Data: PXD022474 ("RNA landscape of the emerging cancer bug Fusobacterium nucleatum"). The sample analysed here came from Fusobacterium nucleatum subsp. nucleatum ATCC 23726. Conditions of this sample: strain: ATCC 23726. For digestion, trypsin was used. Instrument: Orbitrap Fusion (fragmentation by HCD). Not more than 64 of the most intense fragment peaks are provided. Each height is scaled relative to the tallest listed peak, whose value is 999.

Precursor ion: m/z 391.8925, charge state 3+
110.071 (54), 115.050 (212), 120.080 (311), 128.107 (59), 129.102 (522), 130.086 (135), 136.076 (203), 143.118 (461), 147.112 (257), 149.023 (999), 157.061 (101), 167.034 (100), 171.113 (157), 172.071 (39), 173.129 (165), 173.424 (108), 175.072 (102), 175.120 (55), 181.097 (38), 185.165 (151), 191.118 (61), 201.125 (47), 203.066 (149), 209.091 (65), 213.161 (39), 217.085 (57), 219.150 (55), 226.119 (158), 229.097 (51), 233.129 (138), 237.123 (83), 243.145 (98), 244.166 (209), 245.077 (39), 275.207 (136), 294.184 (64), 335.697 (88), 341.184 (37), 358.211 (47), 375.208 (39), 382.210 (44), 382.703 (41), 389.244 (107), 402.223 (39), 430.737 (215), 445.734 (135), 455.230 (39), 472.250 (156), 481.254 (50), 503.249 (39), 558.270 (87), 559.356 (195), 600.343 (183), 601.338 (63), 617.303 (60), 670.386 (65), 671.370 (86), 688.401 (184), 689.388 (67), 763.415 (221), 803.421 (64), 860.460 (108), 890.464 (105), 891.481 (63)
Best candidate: IVTPYKNNPK (confidence 0.99)
PTMs: none
Mass error: +0.3 ppm
Backbone bonds with an ion: 8 of 9
Protein: glutamate formimidoyltransferase (ftcD, D5RBK0)
Location: 23-32
Organism: Fusobacterium nucleatum
Peak annotations: y1-18 at 129.102, y1-17 at 130.086, immonium Y at 136.076, y1 at 147.112, a2 at 185.165, b2 at 213.161, y2 at 244.166, y3-17 at 341.184, y3 at 358.211, y6(2+) at 382.210, y7(2+) at 430.737, y4-17 at 455.230, y4 at 472.250, y8(2+) at 481.254, y5 at 600.343, internal PYKNN at 617.303, y6 at 763.415, y7 at 860.460
Probable second peptide in the scan: GGGLSDEGLNKK, charge 3, m/z 392.21; its peaks: b2 at 115.050, b3 at 172.071, y2 at 275.207, y5 at 559.356, y6 at 688.401, y8 at 890.464